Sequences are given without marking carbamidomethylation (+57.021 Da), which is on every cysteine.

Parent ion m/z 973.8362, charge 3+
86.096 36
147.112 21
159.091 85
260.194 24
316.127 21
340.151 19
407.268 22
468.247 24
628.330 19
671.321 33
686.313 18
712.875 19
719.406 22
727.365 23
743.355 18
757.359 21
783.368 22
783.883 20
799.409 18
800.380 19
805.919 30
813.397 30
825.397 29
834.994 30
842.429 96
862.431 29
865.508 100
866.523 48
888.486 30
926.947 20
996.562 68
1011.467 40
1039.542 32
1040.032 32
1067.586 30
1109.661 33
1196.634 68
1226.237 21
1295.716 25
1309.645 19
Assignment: VDVDELK(carb)PVAAEWEVEAMPTFLFLK [probable, 90%]
Elemental formula: C136H207N29O40S
Monoisotopic mass: 2918.4776 Da
Share of listed intensity explained: 65%
Cleavages seen: 12 of 24
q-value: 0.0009
Order not fixed by the main ion series: V1-L6, P8-E12, P19-L22
Peak annotations: 86.096 (imm. L/I), 147.112 (y1), 159.091 (imm. W), 260.194 (y2), 316.127 (int. EW), 407.268 (y3), 468.247 (int. PVAAE), 671.321 (b6), 712.875 (y12^2), 719.406 (int. PTFLFL), 805.919 (y13^2), 825.397 (b7-17), 842.429 (b7), 862.431 (b15^2), 865.508 (y7), 926.947 (b16^2), 996.562 (y8), 1039.542 (y18^2), 1067.586 (y9), 1196.634 (y10), 1295.716 (y11), 1309.645 (b12)

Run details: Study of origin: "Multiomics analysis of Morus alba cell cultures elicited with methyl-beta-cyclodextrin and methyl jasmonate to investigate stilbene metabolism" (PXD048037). Sample source (organism): Morus alba. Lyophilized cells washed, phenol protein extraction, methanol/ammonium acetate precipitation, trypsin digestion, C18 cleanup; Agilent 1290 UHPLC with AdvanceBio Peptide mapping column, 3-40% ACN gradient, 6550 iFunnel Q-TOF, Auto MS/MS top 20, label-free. The peptides result from digestion with trypsin. Which instrument and fragmentation? 6550 iFunnel Q-TOF LC/MS and CID.